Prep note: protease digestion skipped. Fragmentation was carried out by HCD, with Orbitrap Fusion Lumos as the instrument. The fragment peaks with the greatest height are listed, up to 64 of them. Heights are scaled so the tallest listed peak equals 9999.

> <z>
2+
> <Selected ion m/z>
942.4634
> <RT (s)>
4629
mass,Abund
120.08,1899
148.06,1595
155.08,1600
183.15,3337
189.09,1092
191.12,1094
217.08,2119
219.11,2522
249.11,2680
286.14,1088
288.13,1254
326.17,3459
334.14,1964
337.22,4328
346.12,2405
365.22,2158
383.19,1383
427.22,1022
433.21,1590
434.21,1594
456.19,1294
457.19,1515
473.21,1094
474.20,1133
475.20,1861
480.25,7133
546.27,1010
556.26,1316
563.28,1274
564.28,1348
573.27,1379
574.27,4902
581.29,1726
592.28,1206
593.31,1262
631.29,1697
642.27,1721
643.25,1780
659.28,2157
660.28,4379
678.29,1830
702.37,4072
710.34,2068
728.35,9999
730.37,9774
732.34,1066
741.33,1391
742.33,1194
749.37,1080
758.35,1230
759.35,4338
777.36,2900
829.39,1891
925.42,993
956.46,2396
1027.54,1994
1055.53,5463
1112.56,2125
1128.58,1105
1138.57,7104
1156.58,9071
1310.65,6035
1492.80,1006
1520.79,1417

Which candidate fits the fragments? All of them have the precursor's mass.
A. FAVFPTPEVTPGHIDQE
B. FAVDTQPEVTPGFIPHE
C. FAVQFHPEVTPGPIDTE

Final answer: C, FAVQFHPEVTPGPIDTE. b and y ions that find a matching peak: 3 for A, 4 for B and 14 for C.

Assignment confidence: 99%
Annotation: 728.35 y7 | 730.37 b6 | 1156.58 b10 | 480.25 internal PGPID | 1138.57 b10-H2O | 1310.65 b12 | 1055.53 b9 | 574.27 y5 | 702.37 a6 | 326.17 internal PEV | 249.11 y2 | 219.11 b2 | 346.12 y3-H2O | 956.46 b8 | 365.22 internal PGPI | 217.08 internal DT | 710.34 y7-H2O | 1027.54 a9 | 120.08 Imm-F | 829.39 y8 | 581.29 internal PEVTPG | 631.29 y6 | 155.08 internal PG | 148.06 y1 | 1520.79 b14 | 383.19 internal GPID | 556.26 y5-H2O | 593.31 b5 | 1128.58 a10 | 191.12 a2 | 189.09 internal DT-CO | 427.22 internal PEVT | 1492.80 a14